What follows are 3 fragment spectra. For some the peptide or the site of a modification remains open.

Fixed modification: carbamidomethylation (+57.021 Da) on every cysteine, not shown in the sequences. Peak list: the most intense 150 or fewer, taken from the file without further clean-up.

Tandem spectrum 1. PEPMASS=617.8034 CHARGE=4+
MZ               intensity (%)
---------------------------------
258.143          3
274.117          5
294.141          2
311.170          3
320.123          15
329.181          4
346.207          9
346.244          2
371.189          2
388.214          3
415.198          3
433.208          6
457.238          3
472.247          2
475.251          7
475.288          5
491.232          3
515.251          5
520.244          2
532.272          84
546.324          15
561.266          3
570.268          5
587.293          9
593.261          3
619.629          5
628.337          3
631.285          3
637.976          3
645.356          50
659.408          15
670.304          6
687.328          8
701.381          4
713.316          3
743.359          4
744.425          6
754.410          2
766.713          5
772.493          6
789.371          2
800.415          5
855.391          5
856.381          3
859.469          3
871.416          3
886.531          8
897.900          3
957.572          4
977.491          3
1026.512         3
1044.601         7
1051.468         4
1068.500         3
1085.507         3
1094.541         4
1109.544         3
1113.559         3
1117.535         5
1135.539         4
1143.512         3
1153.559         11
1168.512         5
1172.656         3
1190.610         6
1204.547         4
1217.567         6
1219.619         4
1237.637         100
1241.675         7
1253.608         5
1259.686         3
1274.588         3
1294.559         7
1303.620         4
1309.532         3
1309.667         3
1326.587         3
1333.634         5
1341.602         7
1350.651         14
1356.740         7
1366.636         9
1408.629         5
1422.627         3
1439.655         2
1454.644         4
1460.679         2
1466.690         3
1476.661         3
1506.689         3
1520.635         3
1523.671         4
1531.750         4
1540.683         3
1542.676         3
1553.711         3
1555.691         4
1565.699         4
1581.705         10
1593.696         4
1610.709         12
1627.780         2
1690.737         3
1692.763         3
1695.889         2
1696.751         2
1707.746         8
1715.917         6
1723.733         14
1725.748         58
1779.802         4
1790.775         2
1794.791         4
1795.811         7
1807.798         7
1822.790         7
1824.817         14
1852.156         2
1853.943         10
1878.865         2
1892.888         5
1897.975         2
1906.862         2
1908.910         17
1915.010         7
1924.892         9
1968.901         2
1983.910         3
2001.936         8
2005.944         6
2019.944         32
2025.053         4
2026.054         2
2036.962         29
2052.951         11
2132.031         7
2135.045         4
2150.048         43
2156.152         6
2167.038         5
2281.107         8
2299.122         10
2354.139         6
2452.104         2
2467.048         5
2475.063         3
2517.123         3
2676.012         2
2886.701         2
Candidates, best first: not identified

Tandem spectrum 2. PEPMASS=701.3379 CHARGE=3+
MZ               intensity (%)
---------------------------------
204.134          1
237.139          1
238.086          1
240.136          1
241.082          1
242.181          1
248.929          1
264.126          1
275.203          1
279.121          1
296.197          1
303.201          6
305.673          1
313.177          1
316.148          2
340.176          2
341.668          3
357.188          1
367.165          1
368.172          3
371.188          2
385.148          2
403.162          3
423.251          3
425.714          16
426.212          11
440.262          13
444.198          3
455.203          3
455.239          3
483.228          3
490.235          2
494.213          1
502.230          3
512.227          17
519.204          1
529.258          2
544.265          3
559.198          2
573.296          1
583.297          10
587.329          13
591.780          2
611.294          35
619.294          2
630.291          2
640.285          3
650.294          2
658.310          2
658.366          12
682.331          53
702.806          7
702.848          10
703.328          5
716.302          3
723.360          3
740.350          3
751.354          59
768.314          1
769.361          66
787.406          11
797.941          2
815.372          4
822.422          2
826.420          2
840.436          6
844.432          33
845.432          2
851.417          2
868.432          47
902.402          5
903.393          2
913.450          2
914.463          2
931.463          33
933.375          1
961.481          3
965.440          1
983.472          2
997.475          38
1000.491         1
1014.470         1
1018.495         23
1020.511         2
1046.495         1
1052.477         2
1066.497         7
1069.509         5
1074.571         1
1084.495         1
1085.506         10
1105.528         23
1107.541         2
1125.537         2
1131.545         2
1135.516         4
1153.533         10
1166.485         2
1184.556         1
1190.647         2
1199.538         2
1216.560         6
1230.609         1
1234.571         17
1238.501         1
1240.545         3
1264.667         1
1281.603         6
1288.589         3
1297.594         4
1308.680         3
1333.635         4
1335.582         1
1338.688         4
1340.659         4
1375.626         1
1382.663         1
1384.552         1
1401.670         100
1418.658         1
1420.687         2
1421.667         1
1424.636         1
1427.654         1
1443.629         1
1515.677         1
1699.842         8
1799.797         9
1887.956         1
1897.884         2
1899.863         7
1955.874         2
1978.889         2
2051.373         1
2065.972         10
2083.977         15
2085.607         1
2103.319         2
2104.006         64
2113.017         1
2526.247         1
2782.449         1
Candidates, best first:
  HT[-18.0106]FSGVASVESSSGEAFHVGK (prob. 45%)
  HTFS[-18.0106]GVASVESSSGEAFHVGK (prob. 40%)
The fragments leave the site open.
Fragment annotation under the best match:
204.134	y2
303.201	y3
316.148	int SVE
340.176	a3
341.668	b7++
368.172	b3
425.714	b9-H2O++
426.212	b9-H2O++ isotope
440.262	y4
455.203	b4
455.239	int AFHV
490.235	b10-H2O++
494.213	b5-H2O
512.227	b5
544.265	y11-H2O++
583.297	a6
587.329	y5
611.294	b6
658.366	y6
682.331	b7
751.354	b8-H2O
769.361	b8
787.406	y7
826.420	y8-H2O
840.436	a9
844.432	y8
845.432	y8 isotope
868.432	b9
913.450	y9-H2O
931.463	y9
997.475	b10
1000.491	y10-H2O
1018.495	y10
1066.497	b11-H2O
1084.495	b11
1105.528	y11
1153.533	b12-H2O
1216.560	y12-H2O
1234.571	y12
1297.594	b14-H2O
1333.635	y13
1515.677	b16
1799.797	b18
1955.874	b20

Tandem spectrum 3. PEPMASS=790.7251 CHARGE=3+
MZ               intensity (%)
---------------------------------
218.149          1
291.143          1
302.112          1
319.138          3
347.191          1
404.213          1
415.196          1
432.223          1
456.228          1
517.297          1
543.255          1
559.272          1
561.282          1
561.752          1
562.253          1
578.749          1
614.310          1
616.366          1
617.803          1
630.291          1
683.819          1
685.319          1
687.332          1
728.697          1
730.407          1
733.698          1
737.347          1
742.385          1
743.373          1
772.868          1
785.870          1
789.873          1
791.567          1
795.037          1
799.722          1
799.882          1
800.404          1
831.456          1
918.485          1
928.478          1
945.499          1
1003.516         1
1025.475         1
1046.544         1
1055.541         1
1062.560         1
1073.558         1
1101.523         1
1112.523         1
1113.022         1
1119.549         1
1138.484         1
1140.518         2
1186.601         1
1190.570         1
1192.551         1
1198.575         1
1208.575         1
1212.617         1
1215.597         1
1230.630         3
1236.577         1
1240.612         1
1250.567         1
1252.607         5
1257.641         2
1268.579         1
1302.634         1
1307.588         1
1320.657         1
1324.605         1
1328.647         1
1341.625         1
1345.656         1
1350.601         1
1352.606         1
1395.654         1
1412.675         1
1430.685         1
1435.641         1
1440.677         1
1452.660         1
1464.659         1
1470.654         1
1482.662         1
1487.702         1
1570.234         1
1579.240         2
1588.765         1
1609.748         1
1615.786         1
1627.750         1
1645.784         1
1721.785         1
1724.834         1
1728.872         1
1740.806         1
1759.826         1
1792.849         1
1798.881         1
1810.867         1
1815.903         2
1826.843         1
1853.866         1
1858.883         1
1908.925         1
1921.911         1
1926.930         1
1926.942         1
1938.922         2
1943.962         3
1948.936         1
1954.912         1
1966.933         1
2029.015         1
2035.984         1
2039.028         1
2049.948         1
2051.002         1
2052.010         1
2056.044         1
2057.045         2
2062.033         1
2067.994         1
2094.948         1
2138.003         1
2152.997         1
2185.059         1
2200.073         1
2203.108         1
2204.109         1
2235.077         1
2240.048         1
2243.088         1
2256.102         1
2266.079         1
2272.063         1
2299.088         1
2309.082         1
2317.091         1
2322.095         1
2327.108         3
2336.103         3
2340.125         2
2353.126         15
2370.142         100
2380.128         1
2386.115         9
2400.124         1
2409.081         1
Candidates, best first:
  NGFIQSLKDDPSQSTNVLGEAK with a sodium ion in place of a proton (+21.982 Da); the site is not settled (prob. 40%)
Fragment annotation:
218.149	y2
291.143	a3
302.112	b3-NH3
319.138	b3
347.191	y3
404.213	y4
415.196	b4-NH3
432.223	b4
517.297	y5
543.255	b5-NH3
562.253	b10-NH3++
616.366	y6
630.291	b6-NH3
730.407	y7
733.698	y20+++
742.385	b7-H2O
743.373	b7-NH3
831.456	y8
918.485	y9
1046.544	y10
1112.523	b21++
1113.022	b21++ isotope
1119.549	y21-H2O++
1140.518	b10
1212.617	y12-H2O
1230.630	y12
1307.588	b12-NH3
1324.605	b12
1345.656	y13
1435.641	b13-NH3
1452.660	b13
1464.659	y14-H2O
1482.662	y14
1792.849	y17-H2O
1810.867	y17
1853.866	b17
1921.911	y18-NH3
1938.922	y18
1948.936	b18-H2O
1966.933	b18
2052.010	y19
2152.997	b20
2256.102	y21
2370.142	prec

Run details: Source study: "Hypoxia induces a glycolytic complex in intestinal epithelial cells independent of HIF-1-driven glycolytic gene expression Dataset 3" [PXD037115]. Organism(s): Homo sapiens. Digestion of the proteins employed trypsin. The peptides were measured on Q Exactive. Fragment peaks have been charge-reduced to 1+ wherever their charge could be determined.